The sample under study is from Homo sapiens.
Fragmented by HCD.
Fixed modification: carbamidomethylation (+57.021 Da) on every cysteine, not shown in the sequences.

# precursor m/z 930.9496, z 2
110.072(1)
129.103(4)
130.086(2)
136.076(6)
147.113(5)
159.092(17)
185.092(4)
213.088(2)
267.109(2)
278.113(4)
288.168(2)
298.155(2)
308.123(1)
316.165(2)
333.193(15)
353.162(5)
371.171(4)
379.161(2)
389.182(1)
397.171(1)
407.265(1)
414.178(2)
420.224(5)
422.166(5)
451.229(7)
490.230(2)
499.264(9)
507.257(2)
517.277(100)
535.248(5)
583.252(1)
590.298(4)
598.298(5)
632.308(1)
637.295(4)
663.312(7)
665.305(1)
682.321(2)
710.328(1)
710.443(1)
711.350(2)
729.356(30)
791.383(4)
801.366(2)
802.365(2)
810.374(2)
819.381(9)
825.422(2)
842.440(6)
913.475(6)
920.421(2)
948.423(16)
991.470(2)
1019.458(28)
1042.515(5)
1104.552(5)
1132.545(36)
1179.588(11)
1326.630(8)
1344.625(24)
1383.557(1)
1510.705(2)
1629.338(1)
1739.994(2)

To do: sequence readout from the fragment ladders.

The precursor sits at m/z 930.9496 with charge 2+, so the neutral mass is 1859.885 Da.

y series, C-terminal residue first, counted from water plus a proton (19.018):
y1 147.113: +128.095 = K
y2 333.193: +186.080 = W
y3 420.224: +87.031 = S
y4 517.277: +97.053 = P
y5 632.308: +115.031 = D
y6 729.356: +97.048 = P
y7 842.440: +113.084 = L/I
y8 913.475: +71.035 = A
y9 1042.515: +129.040 = E
y10 1179.588: +137.073 = H
Subtract the last y ion from the whole peptide (MH+): 681.30 = unidentified residues

We read the b series from the N-terminus, starting from a proton (1.007):
b ion 308.123: +307.116 = tentatively C(+57.02) + F, order unknown
b ion 422.166: +114.043 = N
b ion 535.248: +113.082 = L/I
b ion 682.321: +147.073 = F
b ion 819.381: +137.060 = H
b ion 948.423: +129.042 = E
b ion 1019.458: +71.035 = A
b ion 1132.545: +113.087 = L/I
b ion 1344.625: +212.080 = tentatively D + P, order unknown

Partial sequence: <gap 307.116>NLFHEALPDPSWK. Leu and Ile weigh the same, so both are written L.

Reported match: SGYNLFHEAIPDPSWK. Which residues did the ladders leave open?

The gap of 307.116 is SGY, calculated 307.117.
Calculated mass 1859.884 Da; observed 1859.885 Da.

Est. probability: 0.99
Labelled peaks:
110.072 H immonium
129.103 y1-H2O
130.086 y1-NH3
136.076 Y immonium
147.113 y1
159.092 W immonium
185.092 int. PS
213.088 int. PD
267.109 int. HE
278.113 int. YN
308.123 b3
316.165 y2-NH3
333.193 y2
353.162 int. PSW-H2O
371.171 int. PSW
397.171 int. PDPS
414.178 int. FHE
420.224 y3
422.166 b4
451.229 int. HEAI
499.264 y4-H2O
507.257 a5
517.277 y4
535.248 b5
583.252 int. PDPSW
590.298 y10++
632.308 y5
682.321 b6
711.350 y6-H2O
729.356 y6
791.383 a7
801.366 b7-H2O
819.381 b7
825.422 y7-NH3
842.440 y7
913.475 y8
920.421 a8
948.423 b8
991.470 a9
1019.458 b9
1042.515 y9
1104.552 a10
1132.545 b10
1179.588 y10
1344.625 b12
1510.705 b14-H2O